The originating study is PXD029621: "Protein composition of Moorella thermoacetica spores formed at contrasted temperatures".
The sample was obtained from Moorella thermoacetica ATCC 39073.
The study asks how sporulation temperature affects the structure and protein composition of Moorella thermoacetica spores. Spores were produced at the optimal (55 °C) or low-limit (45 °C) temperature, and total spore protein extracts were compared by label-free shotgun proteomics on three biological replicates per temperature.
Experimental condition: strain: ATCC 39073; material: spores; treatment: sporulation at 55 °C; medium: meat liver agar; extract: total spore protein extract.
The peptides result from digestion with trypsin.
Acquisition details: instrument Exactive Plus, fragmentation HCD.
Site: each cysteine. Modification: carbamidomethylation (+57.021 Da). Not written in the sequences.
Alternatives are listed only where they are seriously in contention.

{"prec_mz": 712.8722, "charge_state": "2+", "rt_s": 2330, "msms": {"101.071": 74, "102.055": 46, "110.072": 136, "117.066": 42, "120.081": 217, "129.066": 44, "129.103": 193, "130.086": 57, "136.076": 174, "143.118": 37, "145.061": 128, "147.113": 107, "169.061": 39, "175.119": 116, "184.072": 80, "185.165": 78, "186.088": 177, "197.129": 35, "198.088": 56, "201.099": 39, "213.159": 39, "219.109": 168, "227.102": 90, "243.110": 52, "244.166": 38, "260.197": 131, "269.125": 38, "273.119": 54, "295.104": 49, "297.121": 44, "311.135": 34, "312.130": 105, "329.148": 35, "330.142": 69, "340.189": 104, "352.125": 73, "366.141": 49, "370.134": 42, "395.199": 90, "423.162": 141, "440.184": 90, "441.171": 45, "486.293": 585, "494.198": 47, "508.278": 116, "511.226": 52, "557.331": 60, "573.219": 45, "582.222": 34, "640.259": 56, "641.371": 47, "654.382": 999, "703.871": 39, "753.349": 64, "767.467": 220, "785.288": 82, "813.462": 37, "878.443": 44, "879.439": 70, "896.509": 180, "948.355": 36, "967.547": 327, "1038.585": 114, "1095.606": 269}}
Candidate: GSGQGAAEIPAPEIK, 0.99
PTMs: none; Formula: C61H101N17O22; Theoretical neutral mass: 1423.7307 Da; Intensity explained: 69%; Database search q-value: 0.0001; Neutral mass: 1423.730 Da; Order not fixed by the main ion series: G1-S2, G3-Q4, P12-E13
Annotation:
| m/z | ion |
|---|---|
| 101.07 | immonium Q |
| 102.06 | immonium E |
| 117.07 | a2 |
| 129.07 | int GA |
| 129.10 | y1-H2O |
| 130.09 | y1-NH3 |
| 145.06 | b2 |
| 147.11 | y1 |
| 184.07 | b3-H2O |
| 186.09 | int GQ |
| 227.10 | int PE |
| 243.11 | int GQG |
| 260.20 | y2 |
| 273.12 | int SGQ |
| 312.13 | b4-H2O |
| 329.15 | int GAAE |
| 330.14 | b4 |
| 340.19 | int EIP |
| 370.13 | b5-NH3 |
| 440.18 | b6-H2O |
| 441.17 | b6-NH3 |
| 486.29 | y4 |
| 508.28 | int PAPEI |
| 511.23 | b7-H2O |
| 557.33 | y5 |
| 654.38 | y6 |
| 703.87 | p-H2O++ |
| 753.35 | b9-H2O |
| 767.47 | y7 |
| 896.51 | y8 |
| 967.55 | y9 |
| 1038.59 | y10 |
| 1095.61 | y11 |